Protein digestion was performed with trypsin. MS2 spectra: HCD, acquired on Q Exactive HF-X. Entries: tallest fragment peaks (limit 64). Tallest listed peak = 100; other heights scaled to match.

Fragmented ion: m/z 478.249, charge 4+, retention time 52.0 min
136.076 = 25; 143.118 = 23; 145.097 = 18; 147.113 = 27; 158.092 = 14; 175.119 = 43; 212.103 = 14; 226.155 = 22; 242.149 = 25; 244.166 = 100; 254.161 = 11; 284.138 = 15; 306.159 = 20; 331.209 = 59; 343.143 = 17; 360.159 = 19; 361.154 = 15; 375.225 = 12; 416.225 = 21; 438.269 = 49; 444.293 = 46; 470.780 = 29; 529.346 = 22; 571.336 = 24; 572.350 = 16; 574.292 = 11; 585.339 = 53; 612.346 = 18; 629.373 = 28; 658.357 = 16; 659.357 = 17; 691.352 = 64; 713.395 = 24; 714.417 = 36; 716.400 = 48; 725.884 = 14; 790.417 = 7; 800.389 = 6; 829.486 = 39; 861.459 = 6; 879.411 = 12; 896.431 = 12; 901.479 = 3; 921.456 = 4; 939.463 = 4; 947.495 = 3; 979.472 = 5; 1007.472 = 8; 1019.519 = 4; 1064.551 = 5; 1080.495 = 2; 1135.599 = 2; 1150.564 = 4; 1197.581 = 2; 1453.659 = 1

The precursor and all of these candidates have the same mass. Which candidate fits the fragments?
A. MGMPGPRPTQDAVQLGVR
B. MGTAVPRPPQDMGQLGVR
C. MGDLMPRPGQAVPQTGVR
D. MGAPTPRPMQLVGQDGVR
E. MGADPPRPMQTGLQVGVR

Select B (MGTAVPRPPQDMGQLGVR).

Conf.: confident, 99%
Assignments: 158.09 is y1-17; 175.12 is y1; 331.21 is y3; 343.14 is b4-18; 361.15 is b4; 444.29 is y4; 572.35 is y5; 612.35 is y6-17; 629.37 is y6; 691.35 is int. PRPPQD; 725.88 is y13^2; 861.46 is y16^2; 1150.56 is b11